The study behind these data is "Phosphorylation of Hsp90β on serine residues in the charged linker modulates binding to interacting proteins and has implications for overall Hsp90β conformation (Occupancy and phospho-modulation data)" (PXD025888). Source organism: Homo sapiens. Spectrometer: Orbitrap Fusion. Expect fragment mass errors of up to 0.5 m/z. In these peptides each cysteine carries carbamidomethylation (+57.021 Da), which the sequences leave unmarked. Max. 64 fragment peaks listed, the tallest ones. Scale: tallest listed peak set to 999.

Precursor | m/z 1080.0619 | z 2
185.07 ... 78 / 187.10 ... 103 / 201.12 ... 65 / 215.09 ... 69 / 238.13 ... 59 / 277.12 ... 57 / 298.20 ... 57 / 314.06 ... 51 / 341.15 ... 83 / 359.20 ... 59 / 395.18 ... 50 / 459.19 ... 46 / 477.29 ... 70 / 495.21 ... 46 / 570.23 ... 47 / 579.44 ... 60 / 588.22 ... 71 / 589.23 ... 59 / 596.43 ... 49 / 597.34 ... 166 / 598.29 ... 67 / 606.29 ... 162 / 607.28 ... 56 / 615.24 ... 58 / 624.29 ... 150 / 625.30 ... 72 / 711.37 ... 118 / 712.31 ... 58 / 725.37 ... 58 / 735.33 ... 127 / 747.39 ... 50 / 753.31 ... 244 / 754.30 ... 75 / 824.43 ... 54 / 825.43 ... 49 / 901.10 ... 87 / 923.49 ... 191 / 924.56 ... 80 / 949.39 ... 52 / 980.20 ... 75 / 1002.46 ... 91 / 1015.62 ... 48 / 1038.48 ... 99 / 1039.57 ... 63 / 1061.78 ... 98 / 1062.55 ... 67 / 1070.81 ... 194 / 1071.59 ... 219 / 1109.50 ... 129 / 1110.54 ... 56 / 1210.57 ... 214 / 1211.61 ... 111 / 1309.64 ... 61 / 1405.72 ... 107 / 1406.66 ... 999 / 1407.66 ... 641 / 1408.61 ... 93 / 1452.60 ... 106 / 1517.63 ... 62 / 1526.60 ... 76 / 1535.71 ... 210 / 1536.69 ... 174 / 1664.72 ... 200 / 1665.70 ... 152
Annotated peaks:
- y1, 185.07
- b2, 201.12
- y2, 298.20
- b4-H2O, 341.15
- b4, 359.20
- b5-H2O, 477.29
- b5, 495.21
- y5, 597.34
- y5+i, 598.29
- b6-H2O or y11^2, 606.29
- b6, 624.29
- b6+i, 625.30
- y6, 711.37
- y6+i, 712.31
- a7, 725.37
- b7-H2O, 735.33
- b7, 753.31
- b7+i, 754.30
- y7, 824.43
- y16^2, 901.10
- y8, 923.49
- y8+i, 924.56
- b9, 949.39
- y19^2, 1015.62
- y9, 1038.48
- y9+i, 1039.57
- p-H2O^2, 1070.81
- y10, 1109.50
- y10+i, 1110.54
- y11, 1210.57
- y11+i, 1211.61
- y12, 1309.64
- y13, 1406.66
- y13+i, 1407.66
- y14-H2O, 1517.63
- y14, 1535.71
- y14+i, 1536.69
- y15, 1664.72
- y15+i, 1665.70
Leading candidate: EAGTK[Label:13C(6)15N(2)]EEPVTADVINPMALR[Label:13C(6)15N(4)]
Confidence in the match: 0.99
Could also be: n/a
Observed mass: 2158.109 Da